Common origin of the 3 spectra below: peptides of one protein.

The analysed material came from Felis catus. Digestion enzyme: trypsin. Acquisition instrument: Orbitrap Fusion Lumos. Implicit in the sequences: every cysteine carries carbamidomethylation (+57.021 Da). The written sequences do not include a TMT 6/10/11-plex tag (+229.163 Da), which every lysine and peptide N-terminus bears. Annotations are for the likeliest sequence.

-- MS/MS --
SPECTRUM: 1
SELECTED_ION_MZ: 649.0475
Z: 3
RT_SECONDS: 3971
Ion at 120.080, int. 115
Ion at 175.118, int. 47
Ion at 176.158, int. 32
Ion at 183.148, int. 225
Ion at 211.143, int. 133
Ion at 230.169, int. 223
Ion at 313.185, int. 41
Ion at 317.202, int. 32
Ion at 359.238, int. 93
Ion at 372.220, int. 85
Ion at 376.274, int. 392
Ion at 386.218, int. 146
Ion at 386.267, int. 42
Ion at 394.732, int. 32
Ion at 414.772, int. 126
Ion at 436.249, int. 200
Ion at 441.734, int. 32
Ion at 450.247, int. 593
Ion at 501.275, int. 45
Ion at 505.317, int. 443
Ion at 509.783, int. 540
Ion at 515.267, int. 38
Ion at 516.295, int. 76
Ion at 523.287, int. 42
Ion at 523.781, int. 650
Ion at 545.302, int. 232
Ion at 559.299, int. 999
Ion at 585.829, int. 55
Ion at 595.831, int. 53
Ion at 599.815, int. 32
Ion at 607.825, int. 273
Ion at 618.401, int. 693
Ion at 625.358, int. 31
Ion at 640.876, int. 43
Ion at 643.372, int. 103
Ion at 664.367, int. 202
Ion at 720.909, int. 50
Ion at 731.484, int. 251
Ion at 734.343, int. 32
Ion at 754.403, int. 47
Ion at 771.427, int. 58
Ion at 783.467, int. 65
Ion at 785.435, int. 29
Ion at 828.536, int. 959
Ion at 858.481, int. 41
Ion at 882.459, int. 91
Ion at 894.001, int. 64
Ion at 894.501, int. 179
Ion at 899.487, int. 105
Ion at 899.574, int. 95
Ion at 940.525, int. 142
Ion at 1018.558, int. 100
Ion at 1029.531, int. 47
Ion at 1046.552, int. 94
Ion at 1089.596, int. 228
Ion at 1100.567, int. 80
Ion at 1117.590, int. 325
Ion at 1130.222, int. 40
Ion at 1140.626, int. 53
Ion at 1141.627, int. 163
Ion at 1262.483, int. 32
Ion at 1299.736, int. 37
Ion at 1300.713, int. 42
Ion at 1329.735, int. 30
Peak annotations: 376.274 is y1, 505.317 is y2, 618.401 is y3, 731.484 is y4, 828.536 is y5, 414.772 is y5²⁺, 899.574 is y6, 386.267 is b1, 771.427 is b4, 386.218 is b4²⁺, 899.487 is b5, 450.247 is b5²⁺, 1046.552 is b6, 523.781 is b6²⁺, 1117.590 is b7, 559.299 is b7²⁺, 607.825 is b8²⁺, 664.367 is b9²⁺, 720.909 is b10²⁺, 785.435 is b11²⁺, 625.358 is b3-NH3, 313.185 is b3-NH3²⁺, 754.403 is b4-NH3, 882.459 is b5-NH3, 441.734 is b5-NH3²⁺, 1029.531 is b6-NH3, 515.267 is b6-NH3²⁺, 1100.567 is b7-NH3, 1018.558 is a6, 1089.596 is a7, 643.372 is prec-NH3³⁺, 183.148 is internal-PI-CO, 211.143 is internal-PI, 120.080 is imm F, 230.169 is intact tag
Best match: RQQEQFAPILEK
P(correct): 99%
Other candidates: nothing close

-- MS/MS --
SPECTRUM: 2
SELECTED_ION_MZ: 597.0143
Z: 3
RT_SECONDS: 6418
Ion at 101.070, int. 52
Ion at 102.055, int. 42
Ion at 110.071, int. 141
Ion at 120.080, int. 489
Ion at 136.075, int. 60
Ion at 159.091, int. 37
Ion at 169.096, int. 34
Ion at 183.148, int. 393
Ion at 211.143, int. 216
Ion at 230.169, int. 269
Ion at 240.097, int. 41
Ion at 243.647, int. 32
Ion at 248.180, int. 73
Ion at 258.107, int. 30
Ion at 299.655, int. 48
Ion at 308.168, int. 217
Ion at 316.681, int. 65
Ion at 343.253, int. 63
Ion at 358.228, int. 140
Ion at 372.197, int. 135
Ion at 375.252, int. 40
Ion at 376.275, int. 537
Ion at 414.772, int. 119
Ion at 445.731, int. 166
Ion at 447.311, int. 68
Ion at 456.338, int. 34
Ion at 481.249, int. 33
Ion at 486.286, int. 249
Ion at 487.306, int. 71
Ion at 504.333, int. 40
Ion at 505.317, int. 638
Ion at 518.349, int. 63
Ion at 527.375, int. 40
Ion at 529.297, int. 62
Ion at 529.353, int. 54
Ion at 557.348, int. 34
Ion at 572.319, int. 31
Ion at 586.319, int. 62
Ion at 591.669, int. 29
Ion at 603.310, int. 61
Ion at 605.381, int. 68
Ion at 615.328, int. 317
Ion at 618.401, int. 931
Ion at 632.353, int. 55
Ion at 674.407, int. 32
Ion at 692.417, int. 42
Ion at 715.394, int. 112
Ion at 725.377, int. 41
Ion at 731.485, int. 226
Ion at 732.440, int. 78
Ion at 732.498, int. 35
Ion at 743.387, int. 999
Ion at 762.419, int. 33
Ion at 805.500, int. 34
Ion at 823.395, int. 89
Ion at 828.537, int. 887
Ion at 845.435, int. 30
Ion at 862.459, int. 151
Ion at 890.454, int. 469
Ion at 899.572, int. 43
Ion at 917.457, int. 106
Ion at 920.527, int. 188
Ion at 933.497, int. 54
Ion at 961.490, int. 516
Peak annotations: 376.275 is y1, 505.317 is y2, 618.401 is y3, 731.485 is y4, 828.537 is y5, 414.772 is y5²⁺, 899.572 is y6, 358.228 is b1, 486.286 is b2, 615.328 is b3, 743.387 is b4, 890.454 is b5, 961.490 is b6, 487.306 is y2-H2O, 725.377 is b4-H2O, 715.394 is a4, 862.459 is a5, 933.497 is a6, 169.096 is internal-AP, 183.148 is internal-PI-CO, 211.143 is internal-PI, 240.097 is internal-QE-H2O, 258.107 is internal-QE, 101.070 is imm Q, 102.055 is imm E, 120.080 is imm F, 230.169 is intact tag
Best match: QQEQFAPILEK
P(correct): 99%
Other candidates: nothing close

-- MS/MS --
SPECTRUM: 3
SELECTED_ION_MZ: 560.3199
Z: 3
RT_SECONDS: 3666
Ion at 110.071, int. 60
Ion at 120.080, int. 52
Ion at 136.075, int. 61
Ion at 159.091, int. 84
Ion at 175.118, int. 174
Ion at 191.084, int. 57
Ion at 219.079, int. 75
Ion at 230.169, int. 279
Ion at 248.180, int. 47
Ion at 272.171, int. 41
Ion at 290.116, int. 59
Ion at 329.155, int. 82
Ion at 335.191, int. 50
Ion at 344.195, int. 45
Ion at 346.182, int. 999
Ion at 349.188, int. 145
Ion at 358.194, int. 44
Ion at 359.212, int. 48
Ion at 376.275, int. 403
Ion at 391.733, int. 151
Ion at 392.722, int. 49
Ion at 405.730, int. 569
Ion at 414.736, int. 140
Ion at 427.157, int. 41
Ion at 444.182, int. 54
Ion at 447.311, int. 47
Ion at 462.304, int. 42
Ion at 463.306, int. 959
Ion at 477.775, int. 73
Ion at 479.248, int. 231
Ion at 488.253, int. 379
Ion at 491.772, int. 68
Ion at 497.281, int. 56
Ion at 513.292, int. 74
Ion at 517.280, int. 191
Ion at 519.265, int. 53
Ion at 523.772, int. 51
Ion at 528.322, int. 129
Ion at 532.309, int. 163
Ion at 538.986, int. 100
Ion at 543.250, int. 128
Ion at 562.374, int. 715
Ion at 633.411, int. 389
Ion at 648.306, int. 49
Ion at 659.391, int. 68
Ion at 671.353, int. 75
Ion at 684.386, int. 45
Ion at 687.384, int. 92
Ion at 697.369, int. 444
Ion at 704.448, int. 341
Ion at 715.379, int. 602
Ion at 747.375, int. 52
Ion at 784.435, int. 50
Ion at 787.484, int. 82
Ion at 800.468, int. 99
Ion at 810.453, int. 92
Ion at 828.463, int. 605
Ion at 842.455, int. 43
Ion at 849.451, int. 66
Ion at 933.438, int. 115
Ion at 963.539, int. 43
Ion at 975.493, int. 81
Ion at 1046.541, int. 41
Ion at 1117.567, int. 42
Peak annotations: 376.275 is y1, 463.306 is y2, 562.374 is y3, 633.411 is y4, 704.448 is y5, 359.212 is b1, 517.280 is b3, 715.379 is b5, 828.463 is b6, 975.493 is b7, 1046.541 is b8, 1117.567 is b9, 787.484 is y6-CH4SO, 697.369 is b5-H2O, 810.453 is b6-H2O, 687.384 is a5, 800.468 is a6, 538.986 is prec-CH4SO³⁺, 191.084 is internal-M[+15.9949]A-CO, 219.079 is internal-M[+15.9949]A, 290.116 is internal-M[+15.9949]AA, 230.169 is intact tag
Best match: ETGPTLM[+15.9949]AAVSK
P(correct): 99%
Other candidates: nothing close

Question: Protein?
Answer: Fatty acid synthase (FASN, A0ABI7YDG3).